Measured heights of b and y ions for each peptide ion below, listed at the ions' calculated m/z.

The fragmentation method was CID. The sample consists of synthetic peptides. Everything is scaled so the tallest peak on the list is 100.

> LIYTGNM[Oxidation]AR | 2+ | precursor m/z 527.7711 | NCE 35
227.175 23 = b2, 246.156 3 = y2, 390.239 10 = b3, 393.191 2 = y3, 414.687 68 = y7++, 471.229 3 = y8++, 491.286 11 = b4, 507.234 6 = y4,
548.308 2 = b5, 564.256 28 = y5, 665.304 32 = y6, 809.386 2 = b7, 828.367 100 = y7, 880.423 2 = b8, 941.451 5 = y8

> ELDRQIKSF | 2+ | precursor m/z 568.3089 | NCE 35
166.086 4 = y1, 253.118 17 = y2, 321.664 2 = b5++, 378.206 4 = b6++, 381.213 15 = y3, 389.732 11 = y6++, 442.253 9 = b7++, 447.246 6 = y7++,
485.769 100 = b8++, 494.297 44 = y4, 503.788 7 = y8++, 514.262 6 = b4, 642.321 11 = b5, 755.405 44 = b6, 778.457 6 = y6, 883.500 37 = b7,
893.484 4 = y7, 970.532 2 = b8, 1006.568 4 = y8

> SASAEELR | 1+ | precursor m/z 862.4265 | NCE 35
288.203 83 = y2, 417.246 100 = y3, 446.188 6 = b5, 546.288 10 = y4, 575.231 28 = b6, 617.325 19 = y5, 688.315 16 = b7, 704.357 39 = y6,
775.394 4 = y7

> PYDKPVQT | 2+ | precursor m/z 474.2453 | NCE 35
248.124 5 = y2, 261.123 23 = b2, 350.687 5 = b6++, 376.150 22 = b3, 414.716 80 = b7++, 425.719 19 = y7++, 444.245 37 = y4, 504.245 9 = b4,
572.340 10 = y5, 601.298 1 = b5, 687.367 100 = y6, 700.366 25 = b6, 828.425 23 = b7, 850.430 30 = y7

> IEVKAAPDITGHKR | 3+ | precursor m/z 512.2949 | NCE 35
175.119 6 = y1, 220.640 3 = y3++, 243.134 19 = b2, 249.151 3 = y4++, 271.171 1 = b5++, 299.675 10 = y5++, 303.214 3 = y2, 342.202 3 = b3,
356.217 36 = y6++, 412.729 2 = b8++, 413.730 2 = y7++, 440.273 7 = y3, 462.257 18 = y8++, 469.271 7 = b9++, 470.297 3 = b4, 497.294 44 = y4,
519.795 1 = b10++, 533.294 34 = y10++, 541.334 3 = b5, 548.306 2 = b11++, 597.341 42 = y11++, 598.342 30 = y5, 612.372 7 = b6, 616.835 3 = b12++,
646.875 100 = y12++, 680.883 16 = b13++, 711.426 16 = y6, 824.451 23 = b8, 826.453 6 = y7, 923.506 6 = y8, 937.535 3 = b9, 1065.580 2 = y10

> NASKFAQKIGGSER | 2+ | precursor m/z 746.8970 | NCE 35
273.119 5 = b3, 304.162 1 = y2, 391.194 2 = y3, 401.214 5 = b4, 448.215 13 = y4, 505.237 69 = y5, 546.793 11 = y10++, 548.283 18 = b5,
610.841 30 = y11++, 618.321 61 = y6, 619.320 24 = b6, 654.357 82 = y12++, 659.841 3 = b13++, 689.875 28 = y13++, 874.474 44 = y8, 875.473 34 = b8,
945.511 100 = y9, 988.557 29 = b9, 1045.579 11 = b10, 1092.580 98 = y10, 1102.600 3 = b11, 1220.675 14 = y11, 1307.707 6 = y12, 1318.675 15 = b13

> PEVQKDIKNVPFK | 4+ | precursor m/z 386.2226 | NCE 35
147.113 9 = y1, 196.121 17 = y3++, 227.103 17 = b2, 244.818 9 = y6+++, 245.655 6 = y4++, 291.666 4 = b5++, 294.181 17 = y2, 302.676 4 = y5++,
313.515 7 = b8+++, 320.855 4 = y8+++, 326.171 11 = b3, 349.179 98 = b6++, 351.529 11 = b9+++, 363.554 9 = y9+++, 366.724 6 = y6++, 391.234 41 = y3,
405.721 13 = b7++, 416.903 7 = b11+++, 423.266 100 = y7++, 439.263 9 = y11+++, 454.230 17 = b4, 465.926 19 = b12+++, 469.769 24 = b8++, 480.779 26 = y8++,
482.277 9 = y12+++, 490.302 11 = y4, 526.790 15 = b9++, 544.827 7 = y9++, 576.325 13 = b10++, 582.325 6 = b5, 604.345 13 = y5, 697.352 2 = b6,
698.385 4 = b12++, 732.440 2 = y6, 810.436 4 = b7

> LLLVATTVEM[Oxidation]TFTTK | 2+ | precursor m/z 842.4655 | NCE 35
248.160 2 = y2, 340.259 12 = b3, 349.208 29 = y3, 439.328 14 = b4, 496.277 33 = y4, 510.365 20 = b5, 587.787 4 = y10++, 597.324 25 = y5,
611.413 16 = b6, 623.305 8 = y11++, 672.839 10 = y12++, 712.460 31 = b7, 729.381 35 = y13++, 744.360 31 = y6, 785.923 12 = y14++, 811.529 63 = b8,
873.402 100 = y7, 940.571 14 = b9, 972.471 57 = y8, 1073.518 49 = y9, 1087.607 16 = b10, 1174.566 65 = y10, 1188.654 22 = b11, 1245.603 59 = y11,
1335.723 14 = b12, 1344.672 18 = y12, 1436.771 8 = b13, 1457.756 6 = y13, 1537.818 4 = b14

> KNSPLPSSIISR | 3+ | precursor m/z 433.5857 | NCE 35
175.119 7 = y1, 243.145 5 = b2, 244.663 2 = y4++, 262.151 12 = y2, 270.661 12 = b5++, 288.179 7 = y5++, 319.187 5 = b6++, 330.177 2 = b3,
362.703 17 = b7++, 375.235 66 = y3, 380.222 100 = y7++, 406.219 7 = b8++, 427.230 7 = b4, 462.761 46 = b9++, 485.290 2 = y9++, 488.319 17 = y4,
519.303 12 = b10++, 528.806 2 = y10++, 540.314 95 = b5, 562.819 12 = b11++, 575.351 10 = y5, 585.828 24 = y11++, 662.383 5 = y6, 724.399 5 = b7,
759.436 7 = y7, 811.431 2 = b8

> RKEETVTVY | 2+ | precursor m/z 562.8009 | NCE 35
182.081 4 = y1, 281.150 11 = y2, 285.203 1 = b2, 322.672 1 = b5++, 372.206 9 = b6++, 382.197 4 = y3, 414.246 27 = b3, 422.730 17 = b7++,
472.264 100 = b8++, 481.266 6 = y4, 543.289 6 = b4, 644.336 4 = b5, 743.405 32 = b6, 844.452 21 = b7, 943.521 7 = b8

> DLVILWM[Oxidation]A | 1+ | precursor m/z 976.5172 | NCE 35
328.187 6 = b3, 423.170 30 = y3, 441.271 8 = b4, 536.254 30 = y4, 554.355 24 = b5, 649.338 20 = y5, 740.434 75 = b6, 748.406 5 = y6,
887.470 100 = b7

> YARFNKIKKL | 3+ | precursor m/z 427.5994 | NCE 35
130.602 1 = y2++, 132.102 2 = y1, 235.108 5 = b2, 251.192 8 = y4++, 260.197 18 = y2, 269.642 1 = b4++, 315.239 10 = y5++, 326.664 8 = b5++,
372.261 8 = y6++, 388.292 40 = y3, 390.711 35 = b6++, 391.209 12 = b3, 445.795 10 = y7++, 447.253 25 = b7++, 501.376 30 = y4, 511.301 52 = b8++,
523.845 12 = y8++, 538.277 2 = b4, 559.364 37 = y9++, 575.348 100 = b9++, 629.471 5 = y5, 652.320 13 = b5, 780.415 10 = b6, 893.499 7 = b7,
1021.594 4 = b8

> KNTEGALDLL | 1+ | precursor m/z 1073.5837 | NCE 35
473.297 8 = y4, 530.257 2 = b5, 601.356 12 = y6, 714.378 31 = b7, 730.398 2 = y7, 829.405 100 = b8, 831.446 8 = y8, 942.489 93 = b9,
945.489 6 = y9